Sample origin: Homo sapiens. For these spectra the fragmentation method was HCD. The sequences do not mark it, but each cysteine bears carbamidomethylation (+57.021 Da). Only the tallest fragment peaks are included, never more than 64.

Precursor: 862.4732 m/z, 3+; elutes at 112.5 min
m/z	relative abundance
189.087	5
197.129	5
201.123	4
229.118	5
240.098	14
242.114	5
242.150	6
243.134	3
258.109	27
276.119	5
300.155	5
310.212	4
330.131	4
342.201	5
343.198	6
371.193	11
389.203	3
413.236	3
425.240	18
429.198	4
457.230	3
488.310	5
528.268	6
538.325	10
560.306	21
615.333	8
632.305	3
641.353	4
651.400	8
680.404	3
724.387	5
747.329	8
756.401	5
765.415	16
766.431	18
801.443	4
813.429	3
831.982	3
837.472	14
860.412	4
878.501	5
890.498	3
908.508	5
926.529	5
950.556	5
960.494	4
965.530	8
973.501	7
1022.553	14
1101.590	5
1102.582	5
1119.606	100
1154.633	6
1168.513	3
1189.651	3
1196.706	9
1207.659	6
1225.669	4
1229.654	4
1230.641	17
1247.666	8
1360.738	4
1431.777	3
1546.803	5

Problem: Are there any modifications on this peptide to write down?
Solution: Modifications to report: none.

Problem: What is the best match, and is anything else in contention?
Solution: STSLPVLDLIDAIQPGSINYDLLK (99%)

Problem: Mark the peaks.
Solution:
m/z 189.09: b2
m/z 197.13: internal PV
m/z 201.12: internal SL
m/z 229.12: internal LD
m/z 242.11: internal PGS
m/z 242.15: internal IQ
m/z 258.11: b3-18
m/z 276.12: b3
m/z 300.16: internal IDA
m/z 310.21: internal LPV
m/z 342.20: internal LDL
m/z 371.19: b4-18
m/z 389.20: b4
m/z 413.24: internal LIDA
m/z 425.24: internal PVLD
m/z 457.23: internal DLID
m/z 488.31: y4
m/z 538.33: internal PVLDL
m/z 560.31: y10^2
m/z 615.33: y11-18^2
m/z 632.31: internal PGSINY
m/z 680.40: b7-18
m/z 765.42: y6
m/z 813.43: b8
m/z 878.50: y7
m/z 908.51: b9-18
m/z 926.53: b9
m/z 965.53: y8
m/z 1022.55: y9
m/z 1101.59: y10-18
m/z 1102.58: y10-17
m/z 1119.61: y10
m/z 1154.63: b11
m/z 1207.66: b12-18
m/z 1225.67: b12
m/z 1229.65: y11-18
m/z 1230.64: y11-17
m/z 1247.67: y11
m/z 1360.74: y12
m/z 1431.78: y13
m/z 1546.80: y14

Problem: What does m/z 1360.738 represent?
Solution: Ion: y12. m/z: 1360.738. Corresponds to the last 12 residues (IQPGSINYDLLK), charge 1+.